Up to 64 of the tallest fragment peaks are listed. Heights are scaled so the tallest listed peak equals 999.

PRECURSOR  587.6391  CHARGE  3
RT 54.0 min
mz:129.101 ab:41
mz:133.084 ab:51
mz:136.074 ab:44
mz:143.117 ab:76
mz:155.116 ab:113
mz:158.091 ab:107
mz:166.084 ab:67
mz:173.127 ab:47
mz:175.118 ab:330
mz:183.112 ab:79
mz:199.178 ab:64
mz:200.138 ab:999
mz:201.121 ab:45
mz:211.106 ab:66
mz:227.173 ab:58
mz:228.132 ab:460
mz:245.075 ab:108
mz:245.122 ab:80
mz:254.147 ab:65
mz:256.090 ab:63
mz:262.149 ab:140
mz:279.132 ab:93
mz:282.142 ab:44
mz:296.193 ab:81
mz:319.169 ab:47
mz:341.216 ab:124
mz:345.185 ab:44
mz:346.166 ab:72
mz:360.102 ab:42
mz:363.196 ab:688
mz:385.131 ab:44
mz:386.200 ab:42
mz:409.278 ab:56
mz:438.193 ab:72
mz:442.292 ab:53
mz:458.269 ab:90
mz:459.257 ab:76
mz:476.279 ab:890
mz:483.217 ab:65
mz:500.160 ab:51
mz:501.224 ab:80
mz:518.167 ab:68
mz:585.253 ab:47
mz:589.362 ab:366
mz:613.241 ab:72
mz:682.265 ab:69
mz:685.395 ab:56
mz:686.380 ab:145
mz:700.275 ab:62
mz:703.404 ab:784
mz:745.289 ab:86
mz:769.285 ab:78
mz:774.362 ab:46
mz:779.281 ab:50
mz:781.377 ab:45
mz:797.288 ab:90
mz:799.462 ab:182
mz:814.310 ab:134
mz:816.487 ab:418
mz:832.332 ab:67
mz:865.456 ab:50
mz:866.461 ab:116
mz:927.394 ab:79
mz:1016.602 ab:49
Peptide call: (cam)-GLGTDEDSILNLLTSR (confidence 0.65) or anything else (confidence 0.35)
Peak assignments:
175.118 → y1
262.149 → y2
363.196 → y3
476.279 → y4
589.362 → y5
703.404 → y6
816.487 → y7
1016.602 → y9
228.132 → b2
386.200 → b4
501.224 → b5
745.289 → b7
832.332 → b8
158.091 → y1-NH3
245.122 → y2-NH3
345.185 → y3-H2O
346.166 → y3-NH3
458.269 → y4-H2O
459.257 → y4-NH3
685.395 → y6-H2O
686.380 → y6-NH3
799.462 → y7-NH3
483.217 → b5-H2O
814.310 → b8-H2O
927.394 → b9-H2O
200.138 → a2
173.127 → int SI-CO
183.112 → int SI-H2O
199.178 → int IL-CO
201.121 → int SI
227.173 → int IL
245.075 → int DE
341.216 → int ILN
360.102 → int DED

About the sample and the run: Peptides were generated by digestion with trypsin. Spectra were acquired by HCD fragmentation.